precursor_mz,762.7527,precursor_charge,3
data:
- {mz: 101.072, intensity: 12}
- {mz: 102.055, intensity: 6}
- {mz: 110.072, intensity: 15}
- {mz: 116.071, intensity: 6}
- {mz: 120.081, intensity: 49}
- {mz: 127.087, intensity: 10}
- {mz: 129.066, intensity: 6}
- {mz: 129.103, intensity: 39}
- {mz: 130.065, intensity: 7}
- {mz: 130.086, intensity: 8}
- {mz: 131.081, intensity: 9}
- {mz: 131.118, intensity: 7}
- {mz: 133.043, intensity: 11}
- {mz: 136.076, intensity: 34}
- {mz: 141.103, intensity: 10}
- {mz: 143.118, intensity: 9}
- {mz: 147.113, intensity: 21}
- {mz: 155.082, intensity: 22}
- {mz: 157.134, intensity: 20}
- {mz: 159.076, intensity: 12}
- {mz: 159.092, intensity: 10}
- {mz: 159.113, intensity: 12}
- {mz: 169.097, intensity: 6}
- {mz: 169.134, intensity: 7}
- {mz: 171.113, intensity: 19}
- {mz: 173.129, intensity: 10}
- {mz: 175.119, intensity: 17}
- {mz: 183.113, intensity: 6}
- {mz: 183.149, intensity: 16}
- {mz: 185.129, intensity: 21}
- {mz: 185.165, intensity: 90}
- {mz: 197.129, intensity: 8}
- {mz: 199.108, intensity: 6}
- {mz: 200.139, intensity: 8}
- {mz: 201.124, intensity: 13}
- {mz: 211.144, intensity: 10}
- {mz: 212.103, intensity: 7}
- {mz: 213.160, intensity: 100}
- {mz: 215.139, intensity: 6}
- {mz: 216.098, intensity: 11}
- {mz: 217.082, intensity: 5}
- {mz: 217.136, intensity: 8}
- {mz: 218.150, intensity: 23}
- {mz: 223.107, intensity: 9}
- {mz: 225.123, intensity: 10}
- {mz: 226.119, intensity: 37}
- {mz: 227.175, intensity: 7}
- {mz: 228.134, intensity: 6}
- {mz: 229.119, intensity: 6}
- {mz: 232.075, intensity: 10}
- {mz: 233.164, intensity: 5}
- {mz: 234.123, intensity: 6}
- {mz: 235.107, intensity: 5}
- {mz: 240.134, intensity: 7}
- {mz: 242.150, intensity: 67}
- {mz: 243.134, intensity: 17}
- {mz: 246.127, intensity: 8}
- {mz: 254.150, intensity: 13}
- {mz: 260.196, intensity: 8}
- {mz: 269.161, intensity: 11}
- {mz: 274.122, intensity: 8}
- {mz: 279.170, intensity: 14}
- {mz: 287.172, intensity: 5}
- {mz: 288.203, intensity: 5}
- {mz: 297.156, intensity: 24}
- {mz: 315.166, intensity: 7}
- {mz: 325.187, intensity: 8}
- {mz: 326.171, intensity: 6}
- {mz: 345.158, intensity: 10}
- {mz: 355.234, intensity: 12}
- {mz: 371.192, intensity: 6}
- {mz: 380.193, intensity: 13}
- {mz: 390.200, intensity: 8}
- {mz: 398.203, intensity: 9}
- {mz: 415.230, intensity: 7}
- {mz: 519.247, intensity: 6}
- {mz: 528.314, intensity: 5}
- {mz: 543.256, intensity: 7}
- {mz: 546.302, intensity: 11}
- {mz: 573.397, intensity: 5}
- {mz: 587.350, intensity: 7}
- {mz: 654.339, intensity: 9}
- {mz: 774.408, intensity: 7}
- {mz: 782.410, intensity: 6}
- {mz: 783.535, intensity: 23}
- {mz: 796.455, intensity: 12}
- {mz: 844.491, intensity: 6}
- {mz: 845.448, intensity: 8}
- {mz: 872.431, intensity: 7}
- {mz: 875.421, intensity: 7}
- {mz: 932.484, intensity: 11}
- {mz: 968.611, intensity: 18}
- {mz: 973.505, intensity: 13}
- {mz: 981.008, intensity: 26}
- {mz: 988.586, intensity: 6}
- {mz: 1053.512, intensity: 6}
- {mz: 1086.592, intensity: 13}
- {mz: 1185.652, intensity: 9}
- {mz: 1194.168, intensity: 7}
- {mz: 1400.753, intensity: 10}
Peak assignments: 213.160: b2; 185.165: a2; 129.103: y1-H2O; 226.119: internal-PGA; 136.076: imm Y; 981.008: y19^2+; 297.156: internal-PGAA; 218.150: y2; 147.113: y1; 201.124: y2-NH3; 973.505: y9; 1086.592: y10; 101.072: imm Q; 546.302: y5; 932.484: y18^2+; 1400.753: y13; 398.203: internal-PGAAT; 1185.652: y11; 654.339: y19^3+; 130.086: y1-NH3; 200.139: y2-H2O; 390.200: y4; 845.448: y8; 315.166: y3-H2O; 774.408: y7; 782.410: y14^2+
First choice: VLLPGAATYSQVLQALDRGDAK - confident, 99%
Mods: none | Molecular formula: C101H168N28O32 | Intensity explained: 41% | Precursor neutral mass: 2285.236 Da | Residues the ladder does not order: V1-L2, G5-T8, S10-Q11, L16-D17, G19-D20

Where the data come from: Source organism: Macrostomum lignano. Footprint, tail tissue or PNA pull-down proteins reduced (DTT), alkylated (iodoacetamide), digested with trypsin, chymotrypsin, V8, LysC or LysN, ZipTip C18 cleanup; nano-HPLC C18 column coupled to Q Exactive. The enzyme used for digestion was trypsin. For these measurements the instrument was Q Exactive and fragmentation was done by HCD.